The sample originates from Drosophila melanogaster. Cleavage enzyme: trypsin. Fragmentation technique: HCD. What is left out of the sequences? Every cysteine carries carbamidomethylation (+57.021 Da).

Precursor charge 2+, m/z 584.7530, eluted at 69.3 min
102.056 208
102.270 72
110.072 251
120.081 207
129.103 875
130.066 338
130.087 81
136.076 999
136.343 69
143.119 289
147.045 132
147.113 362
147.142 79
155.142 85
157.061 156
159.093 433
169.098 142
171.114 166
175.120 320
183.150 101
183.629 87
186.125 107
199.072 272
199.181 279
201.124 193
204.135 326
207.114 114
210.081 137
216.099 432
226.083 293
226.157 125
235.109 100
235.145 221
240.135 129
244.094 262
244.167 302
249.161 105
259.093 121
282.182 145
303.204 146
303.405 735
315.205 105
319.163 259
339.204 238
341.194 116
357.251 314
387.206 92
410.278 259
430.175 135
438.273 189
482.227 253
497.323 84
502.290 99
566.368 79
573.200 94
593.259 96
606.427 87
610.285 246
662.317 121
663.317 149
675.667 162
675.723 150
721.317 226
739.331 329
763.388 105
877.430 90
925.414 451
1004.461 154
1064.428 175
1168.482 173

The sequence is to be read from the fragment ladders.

The neutral mass of the precursor (m/z 584.7530, 2+) is 1167.491 Da.

From the C-terminus, the y series, with water plus one proton (19.018) as its origin:
y1 147.113: +128.095 = K
y2 204.135: +57.022 = G
y3 319.163: +115.028 = D
y4 482.227: +163.064 = Y
y5 610.285: +128.058 = Q
y6 739.331: +129.046 = E
y7 925.414: +186.083 = W
From the last y ion to the whole peptide (MH+): 243.08 = tentatively D + Q, or E + N, or G + W, order unknown

Take a proton (1.007) as the start and read the b series from the N-terminus:
b2 244.094: +243.087 = tentatively D + Q, or E + N, or G + W, order unknown
b3 430.175: +186.081 = W

The steps fix [243.087]WEQYDGK, where a mass stands for residues that they leave open.

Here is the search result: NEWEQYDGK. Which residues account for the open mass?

243.087: NE, 243.086 by calculation
Its calculated mass is 1167.483 Da, and the precursor gives 1167.491.

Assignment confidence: 99%
Peak identities:
- y1, 147.11
- y2, 204.14
- y3, 319.16
- y4, 482.23
- y5, 610.29
- y6, 739.33
- y7, 925.41
- b2, 244.09
- b3, 430.18
- y1-H2O, 129.10
- y1-NH3, 130.09
- y2-H2O, 186.13
- y5-NH3, 593.26
- y6-H2O, 721.32
- b2-H2O, 226.08
- a2, 216.10
- Imm-E, 102.06
- Imm-Y, 136.08
- Imm-W, 159.09